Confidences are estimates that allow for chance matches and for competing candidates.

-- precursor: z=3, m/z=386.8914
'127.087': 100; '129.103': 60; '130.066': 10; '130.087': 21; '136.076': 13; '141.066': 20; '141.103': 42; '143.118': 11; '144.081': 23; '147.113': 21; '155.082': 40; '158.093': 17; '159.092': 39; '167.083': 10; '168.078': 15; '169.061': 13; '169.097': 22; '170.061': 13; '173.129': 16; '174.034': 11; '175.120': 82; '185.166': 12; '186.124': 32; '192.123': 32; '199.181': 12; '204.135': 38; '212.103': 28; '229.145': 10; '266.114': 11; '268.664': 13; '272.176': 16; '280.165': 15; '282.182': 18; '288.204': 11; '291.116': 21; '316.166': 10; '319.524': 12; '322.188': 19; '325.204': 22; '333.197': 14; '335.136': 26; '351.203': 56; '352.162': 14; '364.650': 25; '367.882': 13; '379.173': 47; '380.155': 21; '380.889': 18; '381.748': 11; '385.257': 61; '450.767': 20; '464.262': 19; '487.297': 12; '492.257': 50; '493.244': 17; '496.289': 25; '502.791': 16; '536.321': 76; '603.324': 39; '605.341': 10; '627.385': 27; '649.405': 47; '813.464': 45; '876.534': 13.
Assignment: QGPNLLK[Carbamidomethyl]FGK (0.90)
Mods: carbamidomethylation on K7 | Chemical formula: C53H87N15O14 | Bond coverage: 8 of 9 | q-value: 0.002 | Protein match: Photosystem I reaction center subunit II, chloroplastic (psaD, Q39615) | Location: 108-117 | Taxon: Chlamydomonas reinhardtii | Residues whose order the peaks leave open: Q1-G2
Annotation: 147.113 y1, 204.135 y2, 351.203 y3, 536.321 y4, 268.664 y4++, 649.405 y5, 325.204 y5++, 381.748 y6++, 876.534 y7, 487.297 y8++, 129.103 y1-H2O, 130.087 y1-NH3, 186.124 y2-H2O, 168.078 b2-H2O, 169.061 b2-NH3, 266.114 b3-NH3, 379.173 b4-H2O, 380.155 b4-NH3, 492.257 b5-H2O, 493.244 b5-NH3, 605.341 b6-H2O, 158.093 a2, 380.889 precursor-H2O+++

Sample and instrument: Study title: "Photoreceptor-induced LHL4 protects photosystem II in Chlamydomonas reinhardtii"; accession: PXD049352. Origin (species): Chlamydomonas reinhardtii. Protein digestion was performed with trypsin. Mass spectrometer used: Orbitrap Exploris 480.